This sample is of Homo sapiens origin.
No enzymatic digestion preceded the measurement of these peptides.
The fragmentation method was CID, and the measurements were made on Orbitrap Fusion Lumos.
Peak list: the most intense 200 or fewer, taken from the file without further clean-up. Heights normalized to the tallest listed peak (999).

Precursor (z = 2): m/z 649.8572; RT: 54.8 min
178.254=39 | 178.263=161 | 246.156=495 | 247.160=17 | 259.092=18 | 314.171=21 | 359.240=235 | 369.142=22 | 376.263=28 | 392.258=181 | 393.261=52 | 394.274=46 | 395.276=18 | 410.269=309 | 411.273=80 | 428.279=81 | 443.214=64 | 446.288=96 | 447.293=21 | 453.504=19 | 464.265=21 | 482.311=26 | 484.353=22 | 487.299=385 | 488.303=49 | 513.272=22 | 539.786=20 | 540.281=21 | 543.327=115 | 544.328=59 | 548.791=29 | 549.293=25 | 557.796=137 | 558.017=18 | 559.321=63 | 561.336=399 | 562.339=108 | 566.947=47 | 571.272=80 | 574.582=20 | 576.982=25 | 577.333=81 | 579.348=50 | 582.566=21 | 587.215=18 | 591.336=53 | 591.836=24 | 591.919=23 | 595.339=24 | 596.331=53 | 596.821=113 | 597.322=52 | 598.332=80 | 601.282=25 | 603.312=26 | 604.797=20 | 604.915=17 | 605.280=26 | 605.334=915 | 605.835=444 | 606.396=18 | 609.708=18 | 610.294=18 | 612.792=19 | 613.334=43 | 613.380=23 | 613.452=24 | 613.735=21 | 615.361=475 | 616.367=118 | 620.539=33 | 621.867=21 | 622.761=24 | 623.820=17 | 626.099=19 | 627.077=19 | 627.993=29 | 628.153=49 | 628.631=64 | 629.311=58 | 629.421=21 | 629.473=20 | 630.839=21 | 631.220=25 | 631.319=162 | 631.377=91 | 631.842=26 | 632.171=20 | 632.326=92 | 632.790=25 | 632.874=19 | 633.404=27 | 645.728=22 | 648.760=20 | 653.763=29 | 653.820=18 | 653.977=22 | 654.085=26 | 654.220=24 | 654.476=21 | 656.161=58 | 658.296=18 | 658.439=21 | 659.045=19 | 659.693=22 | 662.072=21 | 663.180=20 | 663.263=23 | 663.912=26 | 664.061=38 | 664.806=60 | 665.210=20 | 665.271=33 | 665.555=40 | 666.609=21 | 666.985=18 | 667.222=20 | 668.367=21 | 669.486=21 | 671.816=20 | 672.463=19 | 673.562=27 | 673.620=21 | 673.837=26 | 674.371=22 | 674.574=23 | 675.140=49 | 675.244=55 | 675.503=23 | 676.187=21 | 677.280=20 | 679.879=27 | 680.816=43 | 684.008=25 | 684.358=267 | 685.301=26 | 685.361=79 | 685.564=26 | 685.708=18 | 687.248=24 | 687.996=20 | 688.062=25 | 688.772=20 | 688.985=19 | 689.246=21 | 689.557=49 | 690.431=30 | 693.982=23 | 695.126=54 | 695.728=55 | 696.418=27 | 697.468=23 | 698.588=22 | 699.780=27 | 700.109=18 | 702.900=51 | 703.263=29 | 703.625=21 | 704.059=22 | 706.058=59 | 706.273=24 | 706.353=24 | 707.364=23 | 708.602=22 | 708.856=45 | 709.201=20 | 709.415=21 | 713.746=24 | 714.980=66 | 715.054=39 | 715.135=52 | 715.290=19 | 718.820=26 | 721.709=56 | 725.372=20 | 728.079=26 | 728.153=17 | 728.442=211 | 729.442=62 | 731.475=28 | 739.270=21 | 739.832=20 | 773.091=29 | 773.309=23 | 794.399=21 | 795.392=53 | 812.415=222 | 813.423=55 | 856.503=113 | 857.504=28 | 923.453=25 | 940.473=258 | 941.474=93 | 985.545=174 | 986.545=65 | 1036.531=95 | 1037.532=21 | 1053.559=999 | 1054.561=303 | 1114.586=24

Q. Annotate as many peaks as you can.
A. y2 at 246.156, y3 at 359.240, y4 at 487.299, y5 at 615.361, y6 at 728.442, y7 at 856.503, y8 at 985.545, y9 at 1114.586, y9++ at 557.796, b3 at 314.171, b4 at 443.214, b5 at 571.272, b6 at 684.358, b7 at 812.415, b8 at 940.473, b9 at 1053.559, b10++ at 605.334, y5-NH3 at 598.332, y9-H2O++ at 548.791, b7-H2O at 794.399, b7-NH3 at 795.392, b8-NH3 at 923.453, b9-NH3 at 1036.531, b10-H2O++ at 596.331, b10-NH3++ at 596.821, internal EE at 259.092, y2 iso1 at 247.160, y4 iso1 at 488.303, y9-H2O++ iso1 at 549.293, b10-NH3++ iso1 at 597.322, b10++ iso1 at 605.835, y5 iso1 at 616.367, b6 iso1 at 685.361, y6 iso1 at 729.442, b7 iso1 at 813.423, y7 iso1 at 857.504, b8 iso1 at 941.474, y8 iso1 at 986.545, b9-NH3 iso1 at 1037.532, b9 iso1 at 1054.561

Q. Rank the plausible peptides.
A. ALEEQLQQIRA (confident, 99%)